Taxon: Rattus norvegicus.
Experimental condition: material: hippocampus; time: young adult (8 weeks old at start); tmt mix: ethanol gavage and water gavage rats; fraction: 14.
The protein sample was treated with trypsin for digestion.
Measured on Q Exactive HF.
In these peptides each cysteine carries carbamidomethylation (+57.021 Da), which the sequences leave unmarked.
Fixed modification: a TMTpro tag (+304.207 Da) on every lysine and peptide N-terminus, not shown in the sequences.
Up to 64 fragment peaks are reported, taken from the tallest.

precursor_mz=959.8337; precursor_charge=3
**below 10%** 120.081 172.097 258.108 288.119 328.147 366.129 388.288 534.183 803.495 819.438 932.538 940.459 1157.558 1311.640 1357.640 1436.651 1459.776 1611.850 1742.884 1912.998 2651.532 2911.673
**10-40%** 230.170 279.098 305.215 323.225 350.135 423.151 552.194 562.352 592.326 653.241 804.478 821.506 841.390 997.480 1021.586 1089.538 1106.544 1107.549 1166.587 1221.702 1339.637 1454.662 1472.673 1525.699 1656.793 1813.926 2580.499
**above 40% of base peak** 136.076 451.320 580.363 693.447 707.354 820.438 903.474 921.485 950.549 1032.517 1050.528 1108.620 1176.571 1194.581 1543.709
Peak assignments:
451.320	y1
580.363	y2
693.447	y3
821.506	y4
950.549	y5
1021.586	y6
1108.620	y7
1221.702	y8
592.326	b3
707.354	b4
820.438	b5
921.485	b6
1050.528	b7
1107.549	b8
1194.581	b9
1357.640	b10
1472.673	b11
1543.709	b12
1656.793	b13
562.352	y2-H2O
803.495	y4-H2O
804.478	y4-NH3
932.538	y5-H2O
903.474	b6-H2O
1032.517	b7-H2O
1089.538	b8-H2O
1176.571	b9-H2O
1339.637	b10-H2O
1454.662	b11-H2O
1525.699	b12-H2O
1166.587	a9
258.108	int EQ
279.098	int YD
288.119	int TEG
350.135	int YDA
366.129	int SYD
423.151	int GSYD
136.076	imm Y
305.215	whole tag
Possible peptides:
1. SAEDLTEGSYDAILSAEQLEK, 0.99
Theoretical neutral mass: 2876.4788 Da
Precursor error: +0.2 ppm
Backbone bonds with an ion: 18 of 20
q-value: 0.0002
Precursor neutral mass: 2876.479 Da
Order not fixed by the main ion series: S1-E3